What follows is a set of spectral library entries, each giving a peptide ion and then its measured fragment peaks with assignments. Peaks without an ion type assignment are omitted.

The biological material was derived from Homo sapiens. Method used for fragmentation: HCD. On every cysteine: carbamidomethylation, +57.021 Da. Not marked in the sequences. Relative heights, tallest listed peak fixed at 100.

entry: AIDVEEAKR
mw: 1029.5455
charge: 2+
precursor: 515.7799
msms:
  157.134: 57  # a2
  175.119: 15  # y1
  185.128: 17  # b2
  187.108: 9  # int. DV-CO
  201.124: 4  # int. ID-CO
  215.104: 3  # int. DV
  229.118: 4  # int. ID
  300.155: 24  # b3
  303.216: 1  # y2
  344.148: 1  # int. DVE
  366.207: 5  # y6++
  374.251: 8  # y3
  423.720: 15  # y7++
  480.262: 8  # y8++
  503.293: 15  # y4
  614.330: 3  # y5-H2O
  632.336: 39  # y5
  731.404: 24  # y6
  828.420: 10  # y7-H2O
  846.430: 100  # y7
Probability: 99%

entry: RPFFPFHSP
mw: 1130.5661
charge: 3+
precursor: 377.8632
msms:
  110.072: 19  # immonium H
  112.087: 2  # immonium R-NH3
  116.071: 5  # y1
  120.081: 100  # immonium F
  203.103: 3  # y2
  225.099: 11  # int. HS
  237.135: 2  # b2-NH3
  254.162: 17  # b2
  257.140: 1  # int. FH-CO
  283.640: 3  # y5-H2O++
  285.135: 9  # int. FH
  292.645: 4  # y5++
  322.152: 8  # y3-H2O
  340.162: 5  # y3
  354.157: 2  # int. FHS-H2O
  372.167: 4  # int. FHS
  373.235: 12  # a3
  382.188: 10  # int. PFH
  383.220: 10  # b3-H2O
  401.230: 56  # b3
  469.220: 13  # y4-H2O
  487.231: 4  # y4
  520.304: 11  # a4
  548.299: 6  # b4
  566.273: 5  # y5-H2O
  584.284: 7  # y5
Probability: 99%

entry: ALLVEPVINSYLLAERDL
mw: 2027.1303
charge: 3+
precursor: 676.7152
msms:
  157.133: 36  # a2
  169.133: 20  # int. PV-CO
  185.128: 53  # b2
  185.164: 27  # int. LV-CO
  197.128: 17  # int. PV
  199.180: 34  # int. LL-CO
  213.159: 18  # int. LV
  227.174: 18  # int. LL
  228.133: 17  # int. IN
  229.117: 7  # y2-H2O
  298.212: 32  # b3
  310.211: 17  # int. PVI
  397.280: 7  # b4
  403.229: 13  # y3
  424.253: 44  # int. PVIN
  511.285: 7  # int. PVINS
  526.322: 12  # b5
  532.269: 29  # y4
  603.307: 93  # y5
  716.392: 100  # y6
  829.474: 74  # y7
  992.534: 16  # y8
  1018.586: 5  # b10-H2O
  1036.607: 6  # b10
  1079.575: 24  # y9
  1193.614: 20  # y10
  1306.700: 14  # y11
Probability: 99%

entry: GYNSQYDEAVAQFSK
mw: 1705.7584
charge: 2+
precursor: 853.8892
msms:
  129.102: 13  # y1-H2O
  130.086: 6  # y1-NH3
  136.076: 31  # immonium Y
  147.113: 13  # y1
  174.087: 6  # int. NS-CO
  184.072: 7  # int. NS-H2O
  193.097: 72  # a2
  200.103: 6  # int. AQ
  202.082: 17  # int. NS
  216.099: 6  # int. SQ
  216.135: 5  # y2-H2O
  221.092: 36  # b2
  234.146: 31  # y2
  245.076: 5  # int. DE
  312.129: 7  # int. NSQ-H2O
  316.112: 4  # int. DEA
  330.141: 13  # int. NSQ
  335.135: 25  # b3
  381.213: 58  # y3
  404.158: 13  # b4-H2O
  415.184: 5  # int. DEAV
  422.166: 22  # b4
  479.175: 6  # int. YDEA
  491.261: 8  # y4-H2O
  492.246: 20  # y4-NH3
  509.273: 31  # y4
  532.215: 6  # b5-H2O
  533.202: 13  # b5-NH3
  550.231: 5  # b5
  580.309: 100  # y5
  679.378: 34  # y6
  750.414: 41  # y7
  879.462: 34  # y8
  994.482: 85  # y9
  1139.536: 8  # y10-H2O
  1157.549: 97  # y10
  1285.601: 21  # y11
  1372.639: 26  # y12
Probability: 99%

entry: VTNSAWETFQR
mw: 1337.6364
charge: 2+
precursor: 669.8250
msms:
  159.091: 5  # immonium W
  173.128: 25  # a2
  175.118: 23  # y1
  183.113: 5  # b2-H2O
  201.123: 20  # b2
  202.082: 15  # int. NS
  216.097: 6  # int. TN
  297.154: 6  # b3-H2O
  402.197: 7  # b4
  450.242: 5  # y3
  551.292: 25  # y4
  680.332: 54  # y5
  866.414: 100  # y6
  937.455: 44  # y7
  1024.487: 43  # y8
  1121.496: 7  # y9-NH3
  1138.527: 52  # y9
  1239.561: 7  # y10
Probability: 99%

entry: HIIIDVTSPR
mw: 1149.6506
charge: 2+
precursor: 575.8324
msms:
  110.071: 26  # immonium H
  175.119: 1  # y1
  199.179: 4  # int. II-CO
  223.155: 64  # a2
  227.175: 2  # int. II
  251.150: 47  # b2
  255.144: 4  # y2-NH3
  272.171: 2  # y2
  346.223: 17  # b3-H2O
  359.203: 3  # y3
  364.233: 11  # b3
  460.251: 4  # y4
  477.316: 2  # b4
  559.319: 21  # y5
  566.826: 2  # prec-H2O++
  592.345: 3  # b5
  674.348: 12  # y6
  787.428: 29  # y7
  900.512: 100  # y8
  1013.598: 20  # y9
Probability: 99%